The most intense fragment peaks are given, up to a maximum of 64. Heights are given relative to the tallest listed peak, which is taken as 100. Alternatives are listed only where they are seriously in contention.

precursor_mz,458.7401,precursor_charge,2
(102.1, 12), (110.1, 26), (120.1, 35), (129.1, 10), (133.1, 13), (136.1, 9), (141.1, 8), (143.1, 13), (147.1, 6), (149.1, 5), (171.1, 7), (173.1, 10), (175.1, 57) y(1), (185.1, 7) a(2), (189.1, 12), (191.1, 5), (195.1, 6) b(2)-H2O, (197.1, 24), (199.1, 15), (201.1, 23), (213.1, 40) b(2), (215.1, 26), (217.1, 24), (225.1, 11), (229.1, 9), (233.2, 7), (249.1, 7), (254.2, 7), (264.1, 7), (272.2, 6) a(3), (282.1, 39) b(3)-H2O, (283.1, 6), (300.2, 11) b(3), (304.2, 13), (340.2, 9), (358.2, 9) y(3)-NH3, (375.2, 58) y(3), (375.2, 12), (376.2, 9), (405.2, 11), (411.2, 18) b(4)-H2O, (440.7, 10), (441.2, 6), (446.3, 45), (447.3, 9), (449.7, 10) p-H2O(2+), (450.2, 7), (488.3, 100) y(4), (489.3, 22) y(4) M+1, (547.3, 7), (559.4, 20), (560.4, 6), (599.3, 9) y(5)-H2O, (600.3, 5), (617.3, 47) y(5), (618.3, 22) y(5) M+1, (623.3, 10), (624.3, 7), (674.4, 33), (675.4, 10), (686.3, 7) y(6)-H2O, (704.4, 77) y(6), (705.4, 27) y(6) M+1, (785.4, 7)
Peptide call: DPSEILSR, probability 45%; else DSPEILSR, probability 30%; else something unlisted, probability 25%
Observed mass: 915.466 Da

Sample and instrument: Source organism: Mus musculus. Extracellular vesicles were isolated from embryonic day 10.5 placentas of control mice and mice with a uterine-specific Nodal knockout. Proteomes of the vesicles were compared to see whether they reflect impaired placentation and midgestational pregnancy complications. Recorded for this sample: material: placental extracellular vesicles; time: embryonic day 10.5; extract: size exclusion chromatography EVs, gel band. The enzyme used for digestion was trypsin. The data come from Orbitrap Fusion. Fragment m/z values are accurate only to about 0.5.